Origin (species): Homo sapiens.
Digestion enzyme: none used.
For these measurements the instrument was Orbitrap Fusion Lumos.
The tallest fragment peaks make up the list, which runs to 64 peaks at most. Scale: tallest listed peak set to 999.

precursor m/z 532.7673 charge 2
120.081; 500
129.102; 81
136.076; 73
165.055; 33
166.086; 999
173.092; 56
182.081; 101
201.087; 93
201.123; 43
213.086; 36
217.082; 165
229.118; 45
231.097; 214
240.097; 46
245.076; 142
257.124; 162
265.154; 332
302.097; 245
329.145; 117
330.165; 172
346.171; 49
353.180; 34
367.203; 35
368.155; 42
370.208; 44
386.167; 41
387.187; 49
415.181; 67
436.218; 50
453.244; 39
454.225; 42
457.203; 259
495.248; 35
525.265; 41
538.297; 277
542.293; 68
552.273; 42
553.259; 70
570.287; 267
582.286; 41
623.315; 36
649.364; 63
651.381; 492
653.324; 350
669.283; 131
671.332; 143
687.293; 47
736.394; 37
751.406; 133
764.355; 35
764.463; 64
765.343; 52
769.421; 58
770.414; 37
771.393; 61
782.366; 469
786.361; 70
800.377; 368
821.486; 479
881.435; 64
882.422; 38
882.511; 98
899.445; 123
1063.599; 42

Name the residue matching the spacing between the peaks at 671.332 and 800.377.
Spacing 129.045 -> glutamate (E), residue mass 129.043.

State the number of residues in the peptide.
A total of 9 residues.

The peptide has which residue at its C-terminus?
F, that is, phenylalanine.

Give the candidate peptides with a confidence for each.
- AEQQITEVF 0.99

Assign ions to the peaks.
ion	m/z
immonium F	120.081
y1	166.086
a2	173.092
b2	201.087
internal EV-CO	201.123
internal TE-H2O	213.086
internal EV	229.118
internal TE	231.097
internal QQ	257.124
y2	265.154
b3	329.145
internal TEV	330.165
internal EQQ-H2O	368.155
internal QQI	370.208
internal EQQ	386.167
b4	457.203
y4	495.248
a5	542.293
b5-H2O	552.273
b5-NH3	553.259
b5	570.287
b6-H2O	653.324
b6	671.332
b7-H2O	782.366
b7	800.377
b8-H2O	881.435
b8-NH3	882.422
b8	899.445

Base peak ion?
The peak at m/z 166.086 belongs to y1, i.e. the last residue (F), charge 1+.

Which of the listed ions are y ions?
y1, y2 and y4.

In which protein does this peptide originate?
Proliferation marker protein Ki-67 (MKI67, P46013), residues 3101 to 3109.

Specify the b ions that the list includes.
b2, b3, b4, b5, b6, b7 and b8.